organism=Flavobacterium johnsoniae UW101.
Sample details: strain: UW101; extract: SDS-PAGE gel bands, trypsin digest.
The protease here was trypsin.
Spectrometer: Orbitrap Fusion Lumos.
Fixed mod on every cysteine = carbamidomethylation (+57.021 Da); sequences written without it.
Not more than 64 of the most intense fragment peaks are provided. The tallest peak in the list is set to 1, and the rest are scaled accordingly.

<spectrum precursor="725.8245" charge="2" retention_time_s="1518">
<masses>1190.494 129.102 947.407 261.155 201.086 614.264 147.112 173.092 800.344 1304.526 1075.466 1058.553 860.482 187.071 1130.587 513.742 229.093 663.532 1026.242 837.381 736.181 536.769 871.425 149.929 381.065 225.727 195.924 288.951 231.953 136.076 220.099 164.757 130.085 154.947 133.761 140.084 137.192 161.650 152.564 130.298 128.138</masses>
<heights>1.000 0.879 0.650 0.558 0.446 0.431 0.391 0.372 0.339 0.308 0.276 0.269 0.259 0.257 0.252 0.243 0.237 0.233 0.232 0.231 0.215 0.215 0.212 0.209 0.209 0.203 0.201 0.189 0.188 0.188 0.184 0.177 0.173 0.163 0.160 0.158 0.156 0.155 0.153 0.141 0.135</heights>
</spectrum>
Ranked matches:
* NNNRDWFQDNK	very strong, 99%
Modified residues: none
Precursor error: -2.8 ppm
Cleavages seen: 7 of 10
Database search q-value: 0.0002
Protein's organism: Flavobacterium johnsoniae
Order not fixed by the main ion series: N3-D5
Annotation: b9 = 1190.494; y1-H2O = 129.102; b7 = 947.407; y2 = 261.155; b5 = 614.264; y1 = 147.112; b6 = 800.344; b10 = 1304.526; b8 = 1075.466; b2 = 229.093; y6 = 837.381; y1-NH3 = 130.085